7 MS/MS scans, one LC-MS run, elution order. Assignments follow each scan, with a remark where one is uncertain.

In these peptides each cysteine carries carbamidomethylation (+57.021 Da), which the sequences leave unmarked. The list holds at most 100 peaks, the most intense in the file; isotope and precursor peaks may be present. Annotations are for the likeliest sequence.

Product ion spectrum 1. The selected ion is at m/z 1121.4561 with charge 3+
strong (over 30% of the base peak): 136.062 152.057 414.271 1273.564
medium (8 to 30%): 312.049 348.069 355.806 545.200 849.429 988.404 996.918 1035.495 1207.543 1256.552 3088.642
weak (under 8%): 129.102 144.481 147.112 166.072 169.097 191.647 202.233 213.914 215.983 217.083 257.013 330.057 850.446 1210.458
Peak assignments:
147.112 y1
414.271 y4
849.429 y7
1035.495 y9
1207.543 y11
1273.564 b11
129.102 y1-H2O
1256.552 b11-NH3
169.097 int. PA
217.083 int. SE
545.200 int. PSNMD
Proposed peptide: KQEAQNEQTSEPSNMDGNS(ph)GDADCFQPAVK
How sure: 0.35
Lower-ranked matches: KQEAQNEQTSEPS(ph)NMDGNSGDADCFQPAVK [0.25]; anything else [0.40]

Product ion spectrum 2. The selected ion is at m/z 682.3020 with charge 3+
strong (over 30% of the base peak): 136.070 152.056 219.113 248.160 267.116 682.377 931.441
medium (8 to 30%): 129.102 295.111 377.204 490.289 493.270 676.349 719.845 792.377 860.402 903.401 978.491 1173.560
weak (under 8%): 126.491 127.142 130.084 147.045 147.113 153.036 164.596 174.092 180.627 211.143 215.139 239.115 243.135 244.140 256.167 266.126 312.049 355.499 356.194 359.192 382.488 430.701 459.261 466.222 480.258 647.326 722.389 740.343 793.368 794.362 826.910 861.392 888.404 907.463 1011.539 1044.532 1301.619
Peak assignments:
147.113 y1
248.160 y2
377.204 y3
490.289 y4
676.349 y6
295.111 b2
903.401 b7
129.102 y1-H2O
130.084 y1-NH3
359.192 y3-H2O
860.402 y8-H3PO4
430.701 y8-H3PO4^2+
931.441 y9-H3PO4
466.222 y9-H3PO4^2+
1173.560 y11-H3PO4
1301.619 y12-H3PO4
719.845 y13-H3PO4^2+
826.910 y15-H3PO4^2+
267.116 a2
480.258 int. LTHQ
Proposed peptide: YMLTHQELAS(ph)DGEIETK
How sure: 0.99
PTMs: phosphorylation on S10; Chemical formula: C84H134N21O34PS; Backbone bonds with an ion: 7 of 16; Organism: Homo sapiens

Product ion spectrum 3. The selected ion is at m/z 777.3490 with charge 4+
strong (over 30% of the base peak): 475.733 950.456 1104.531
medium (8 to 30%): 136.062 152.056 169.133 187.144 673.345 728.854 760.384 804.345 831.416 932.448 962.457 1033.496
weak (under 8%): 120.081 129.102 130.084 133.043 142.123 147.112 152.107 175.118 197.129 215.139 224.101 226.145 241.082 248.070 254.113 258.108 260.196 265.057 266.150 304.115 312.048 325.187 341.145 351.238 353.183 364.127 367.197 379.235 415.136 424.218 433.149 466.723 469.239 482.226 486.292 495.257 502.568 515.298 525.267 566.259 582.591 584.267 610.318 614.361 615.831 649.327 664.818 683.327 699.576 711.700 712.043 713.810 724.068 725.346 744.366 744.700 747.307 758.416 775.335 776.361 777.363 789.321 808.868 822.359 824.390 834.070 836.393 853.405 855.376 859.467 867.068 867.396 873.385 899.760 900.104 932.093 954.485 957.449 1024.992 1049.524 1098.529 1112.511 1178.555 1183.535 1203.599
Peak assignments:
147.112 y1
367.197 y3
482.226 y4
610.318 y5
725.346 y6
853.405 y7
950.456 y8
475.733 y8^2+
1049.524 y9
525.267 y9^2+
1178.555 y10
855.376 y15^2+
683.327 y18^3+
215.139 b2
129.102 y1-H2O
130.084 y1-NH3
932.448 y8-H2O
466.723 y8-H2O^2+
197.129 b2-H2O
187.144 a2
325.187 int. VPQ
341.145 int. PQD
364.127 int. PVS(ph)
469.239 int. PQDK
584.267 int. PQDKD
133.043 imm(C(cam))
Proposed peptide: LTPVS(ph)LSNS(ph)PIKGADCQEVPQDKDGYK
How sure: 0.45
Lower-ranked matches: LTPVSLS(ph)NS(ph)PIKGADCQEVPQDKDGYK [0.25]; LT(ph)PVSLSNS(ph)PIKGADCQEVPQDKDGYK [0.10]; LTPVS(ph)LS(ph)NSPIKGADCQEVPQDKDGYK [0.05]; anything else [0.15]
Organism: Homo sapiens

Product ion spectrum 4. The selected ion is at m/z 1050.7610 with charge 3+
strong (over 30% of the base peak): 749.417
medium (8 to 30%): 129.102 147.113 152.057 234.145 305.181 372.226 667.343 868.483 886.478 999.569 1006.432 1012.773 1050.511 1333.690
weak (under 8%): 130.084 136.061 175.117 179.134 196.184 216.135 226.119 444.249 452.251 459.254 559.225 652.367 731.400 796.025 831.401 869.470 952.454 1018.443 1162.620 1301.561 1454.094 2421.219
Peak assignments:
147.113 y1
234.145 y2
305.181 y3
452.251 y4
652.367 y6
749.417 y7
886.478 y8
999.569 y9
1162.620 y10
1333.690 y12
667.343 y12^2+
216.135 b2
372.226 b4
459.254 b5
129.102 y1-H2O
Proposed peptide: KSGVSS(ph)DNEDDDDEEDGNYLHPSLFASK
How sure: 0.75
Lower-ranked matches: KSGVS(ph)SDNEDDDDEEDGNYLHPSLFASK [0.10]
Organism: Homo sapiens

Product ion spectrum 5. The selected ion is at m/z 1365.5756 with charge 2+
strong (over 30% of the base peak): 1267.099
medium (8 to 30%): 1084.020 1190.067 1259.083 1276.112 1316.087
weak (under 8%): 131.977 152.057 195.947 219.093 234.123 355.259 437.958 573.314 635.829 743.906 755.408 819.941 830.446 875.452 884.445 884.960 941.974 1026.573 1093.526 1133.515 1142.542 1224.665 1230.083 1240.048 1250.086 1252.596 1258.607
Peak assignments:
573.314 y7
830.446 y10
1026.573 y12
1224.665 y14
755.408 y16^2+
819.941 y17^2+
884.445 y18^2+
941.974 y19^2+
875.452 y18-H2O^2+
1133.515 y22-H3PO4^2+
234.123 b3-H2O
Proposed peptide: GPPDFS(ph)S(ph)DEEREPTPVLGSGAAAAGR
How sure: 0.90
PTMs: phosphorylation on S6 and phosphorylation on S7; Chemical formula: C108H170N32O47P2; Backbone bonds with an ion: 8 of 25; Organism: Homo sapiens

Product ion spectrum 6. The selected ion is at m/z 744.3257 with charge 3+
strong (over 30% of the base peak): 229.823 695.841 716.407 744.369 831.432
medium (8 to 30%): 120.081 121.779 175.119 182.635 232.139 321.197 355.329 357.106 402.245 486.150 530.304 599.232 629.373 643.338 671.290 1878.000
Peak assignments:
175.119 y1
232.139 y2
402.245 y4
530.304 y5
629.373 y6
716.407 y7
831.432 y8
357.106 b4-H3PO4
486.150 b5-H3PO4
599.232 b6-H3PO4
120.081 imm(F)
Proposed peptide: GS(ph)DDELFLGGSNQDSVQGLGR
How sure: 0.95
PTMs: phosphorylation on S2; Chemical formula: C88H140N27O39P; Backbone bonds with an ion: 7 of 20; Organism: Homo sapiens

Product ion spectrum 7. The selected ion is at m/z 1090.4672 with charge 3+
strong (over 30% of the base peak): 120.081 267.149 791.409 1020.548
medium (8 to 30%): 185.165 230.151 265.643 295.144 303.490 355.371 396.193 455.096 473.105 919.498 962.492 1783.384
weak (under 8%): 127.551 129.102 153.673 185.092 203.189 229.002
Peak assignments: -
Proposed peptide: no reliable match

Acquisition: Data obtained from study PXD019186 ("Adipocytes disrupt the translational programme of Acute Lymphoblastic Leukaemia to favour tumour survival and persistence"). Species of origin: Homo sapiens. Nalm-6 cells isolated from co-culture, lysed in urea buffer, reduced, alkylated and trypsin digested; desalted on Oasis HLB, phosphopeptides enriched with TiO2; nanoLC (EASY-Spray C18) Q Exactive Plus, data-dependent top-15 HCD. Protein cleavage by trypsin.